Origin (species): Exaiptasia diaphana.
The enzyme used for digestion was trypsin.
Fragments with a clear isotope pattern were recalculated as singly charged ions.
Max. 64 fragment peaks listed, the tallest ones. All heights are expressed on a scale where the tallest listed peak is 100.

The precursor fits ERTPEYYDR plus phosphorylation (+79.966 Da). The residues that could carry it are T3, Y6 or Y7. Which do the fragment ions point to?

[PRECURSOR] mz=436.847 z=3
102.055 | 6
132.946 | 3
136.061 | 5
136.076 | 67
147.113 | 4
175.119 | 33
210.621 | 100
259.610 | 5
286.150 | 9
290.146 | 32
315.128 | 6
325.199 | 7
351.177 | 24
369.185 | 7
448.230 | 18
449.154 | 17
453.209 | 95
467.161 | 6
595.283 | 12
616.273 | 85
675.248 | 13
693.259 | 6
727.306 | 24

T3 fits b3 at 467.161, y4 at 616.273 and b5 at 693.259; the alternative, Y6, fails to. The site that agrees with y3 at 453.209, y4 at 616.273 and b5 at 693.259 is T3 and not Y7. The site is T3, and the peptide is written ERT[+79.9663]PEYYDR.

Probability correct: 99%
Assignments: a1 = 102.06, Imm-Y = 136.08, y1 = 175.12, b2 = 286.15, y2 = 290.15, b3-H3PO4 = 369.19, b3-H2O = 449.15, y3 = 453.21, b3 = 467.16, b5-H3PO4 = 595.28, y4 = 616.27, b5-H2O = 675.25, b5 = 693.26, y5-H2O = 727.31